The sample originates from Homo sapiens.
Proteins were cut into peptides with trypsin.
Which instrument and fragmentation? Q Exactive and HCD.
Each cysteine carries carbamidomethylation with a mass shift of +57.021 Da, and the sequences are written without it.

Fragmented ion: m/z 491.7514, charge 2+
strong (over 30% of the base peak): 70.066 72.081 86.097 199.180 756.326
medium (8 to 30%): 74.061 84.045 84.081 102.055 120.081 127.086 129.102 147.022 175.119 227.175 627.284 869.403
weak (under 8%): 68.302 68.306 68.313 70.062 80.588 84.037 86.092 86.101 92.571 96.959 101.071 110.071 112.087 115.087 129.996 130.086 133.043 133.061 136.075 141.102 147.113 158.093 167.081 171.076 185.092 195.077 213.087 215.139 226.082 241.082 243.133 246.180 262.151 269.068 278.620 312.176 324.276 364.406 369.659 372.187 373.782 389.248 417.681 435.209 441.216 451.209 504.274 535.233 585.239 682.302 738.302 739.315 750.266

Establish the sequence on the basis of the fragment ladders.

Precursor m/z = 491.7514, charge = 2+, neutral mass = 981.488 Da.

Beginning at water plus a proton (19.018), read the y ions from the C-terminus:
y1 175.119: +156.101 = R
y2 312.176: +137.057 = H
y3 441.216: +129.040 = E
y? 627.284: +186.068 = maybe W, or A + D, or E + G; order not shown
y? 756.326: +129.042 = E
y? 869.403: +113.077 = L/I
Last y ion to whole peptide (MH+): 113.09 = L/I

Sequence with mass gaps: LLE<186.068>EHR. Read L as L or I.

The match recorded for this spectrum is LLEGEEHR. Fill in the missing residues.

GE weighs 186.064, for the gap of 186.068.
The peptide's calculated mass is 981.488 Da.

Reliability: 0.98
What each peak is:
84.045 → immonium E-H2O
86.097 → immonium L/I
102.055 → immonium E
110.071 → immonium H
112.087 → immonium R-NH3
158.093 → y(1)-NH3
175.119 → y(1)
199.180 → a(2)
215.139 → internal-LE-CO
227.175 → b(2)
243.133 → internal-LE
312.176 → y(2)
369.659 → y(6)-H2O(2+)
435.209 → y(7)(2+)
441.216 → y(3)
627.284 → y(5)
756.326 → y(6)
869.403 → y(7)